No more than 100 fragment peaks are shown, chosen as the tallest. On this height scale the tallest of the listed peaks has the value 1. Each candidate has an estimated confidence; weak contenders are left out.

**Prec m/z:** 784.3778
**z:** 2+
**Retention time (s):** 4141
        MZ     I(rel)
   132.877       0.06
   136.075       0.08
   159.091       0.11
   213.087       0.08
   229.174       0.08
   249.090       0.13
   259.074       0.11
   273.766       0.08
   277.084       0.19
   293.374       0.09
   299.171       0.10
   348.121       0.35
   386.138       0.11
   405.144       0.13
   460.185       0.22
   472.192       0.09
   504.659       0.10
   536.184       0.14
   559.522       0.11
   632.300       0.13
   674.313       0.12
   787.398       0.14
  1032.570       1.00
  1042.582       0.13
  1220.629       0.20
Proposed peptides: {"M(ox)EAGMPESFNVLVK": "good, 90%"}
Modifications: oxidation on M1
Elemental formula: C68H110N16O22S2
Mass error: -0.7 ppm
Explained intensity: 60%
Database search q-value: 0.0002
From protein: DNA-directed RNA polymerase subunit beta (rpoB, A0A2K8U4H5)
Taxon: Candidatus Thiodictyon
Neutral mass: 1566.741 Da
Residues whose order the peaks leave open: M1-E2, P6-K14
Assigned peaks: 1032.570 = y9, 348.121 = b3, 1220.629 = y11, 277.084 = b2, 536.184 = b5, 405.144 = b4, 249.090 = a2, 674.313 = internal PESFNV, 259.074 = b2-H2O, 213.087 = b2-CH4SO

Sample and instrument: Sample organism: Candidatus Thiodictyon syntrophicum str. Cad16. Recorded for this sample: strain: Cad16T; genome: GCA_002813775.1; material: cells from in situ dialysis bag culture; medium: autotrophic Pfennig's medium II; setting: Lake Cadagno chemocline, in situ. The digest was prepared with trypsin. The instrument was Q Exactive, and the fragmentation method was HCD.